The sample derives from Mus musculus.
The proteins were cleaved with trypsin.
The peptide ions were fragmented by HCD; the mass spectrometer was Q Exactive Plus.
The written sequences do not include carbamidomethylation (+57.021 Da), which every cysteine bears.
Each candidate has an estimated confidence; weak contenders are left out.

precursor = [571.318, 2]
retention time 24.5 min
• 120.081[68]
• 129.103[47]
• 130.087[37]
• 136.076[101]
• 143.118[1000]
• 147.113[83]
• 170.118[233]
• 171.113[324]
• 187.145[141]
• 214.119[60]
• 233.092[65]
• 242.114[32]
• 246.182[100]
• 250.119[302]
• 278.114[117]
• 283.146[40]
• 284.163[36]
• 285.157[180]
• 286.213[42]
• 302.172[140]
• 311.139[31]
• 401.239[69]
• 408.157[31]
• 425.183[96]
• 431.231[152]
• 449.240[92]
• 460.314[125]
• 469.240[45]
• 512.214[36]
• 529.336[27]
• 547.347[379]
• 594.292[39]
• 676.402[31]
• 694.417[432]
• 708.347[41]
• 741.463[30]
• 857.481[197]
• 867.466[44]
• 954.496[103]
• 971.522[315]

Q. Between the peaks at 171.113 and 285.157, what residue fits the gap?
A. The residue matching the gap of 114.044 is asparagine (N), residue mass 114.043.

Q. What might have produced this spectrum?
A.
- AVNYFSK(+86.04)VK: 90%

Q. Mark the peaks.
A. 120.081 immonium F; 129.103 y1-H2O; 130.087 y1-NH3; 136.076 immonium Y; 143.118 a2; 147.113 y1; 171.113 b2; 214.119 internal VN; 246.182 y2; 250.119 internal NY-CO; 278.114 internal NY; 283.146 internal YF-CO; 284.163 internal SK(+86.04)-H2O; 285.157 b3; 302.172 internal SK(+86.04); 311.139 internal YF; 401.239 internal SK(+86.04)V; 425.183 internal NYF; 431.231 internal FSK(+86.04)-H2O; 449.240 internal FSK(+86.04); 460.314 y3; 512.214 internal NYFS; 529.336 y4-H2O; 547.347 y4; 676.402 y5-H2O; 694.417 y5; 857.481 y6; 954.496 y7-NH3; 971.522 y7

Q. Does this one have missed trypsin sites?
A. No.

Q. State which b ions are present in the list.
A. b2 and b3.

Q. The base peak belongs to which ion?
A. At m/z 143.118: a2, corresponding to the first 2 residues (AV), charge 1+, minus CO.

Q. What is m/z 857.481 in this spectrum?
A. m/z 857.481 is assigned as y6, that is, the last 6 residues (YFSKVK), charge 1+.